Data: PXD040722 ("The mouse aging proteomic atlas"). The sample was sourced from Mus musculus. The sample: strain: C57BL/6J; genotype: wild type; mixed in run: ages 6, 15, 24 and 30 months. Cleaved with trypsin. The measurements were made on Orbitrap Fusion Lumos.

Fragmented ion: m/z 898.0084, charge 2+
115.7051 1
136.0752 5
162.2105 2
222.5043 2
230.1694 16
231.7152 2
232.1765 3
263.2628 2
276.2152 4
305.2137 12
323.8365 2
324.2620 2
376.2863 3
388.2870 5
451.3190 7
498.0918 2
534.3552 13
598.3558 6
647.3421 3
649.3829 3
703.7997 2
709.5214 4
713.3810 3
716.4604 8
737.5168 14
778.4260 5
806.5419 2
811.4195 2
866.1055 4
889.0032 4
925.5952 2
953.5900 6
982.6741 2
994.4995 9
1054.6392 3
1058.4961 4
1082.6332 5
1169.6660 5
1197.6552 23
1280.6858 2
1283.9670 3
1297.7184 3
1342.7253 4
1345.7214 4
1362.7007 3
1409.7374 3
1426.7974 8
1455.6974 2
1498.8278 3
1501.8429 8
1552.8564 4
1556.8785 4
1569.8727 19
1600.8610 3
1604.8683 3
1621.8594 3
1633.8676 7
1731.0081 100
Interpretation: (+304.21)-K(+304.21)SEEDM(+15.99)K(+304.21)
Match probability: 98%
Other possibilities: none found
Elemental formula: C58[13C]21H134N12[15N]6O25S
Theoretical neutral mass: 1794.0015 Da
Precursor mass error: +0.4 ppm
Share of listed intensity explained: 34%
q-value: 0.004
Protein match: Myoglobin (Mb, P04247)
Location: 51-57
Residues whose order the peaks leave open: S2-E3
Peaks accounted for: 305.2137: whole tag; 451.3190: y1; 534.3552: y2-CH4SO; 598.3558: y2; 649.3829: y3-CH4SO; 709.5214: a1; 713.3810: y3; 737.5168: b1; 778.4260: y4-CH4SO; 806.5419: b2-H2O; 889.0032: precursor-H2O++; 925.5952: a3; 953.5900: b3; 994.4995: y6-CH4SO; 1054.6392: a4; 1058.4961: y6; 1082.6332: b4; 1169.6660: a5; 1197.6552: b5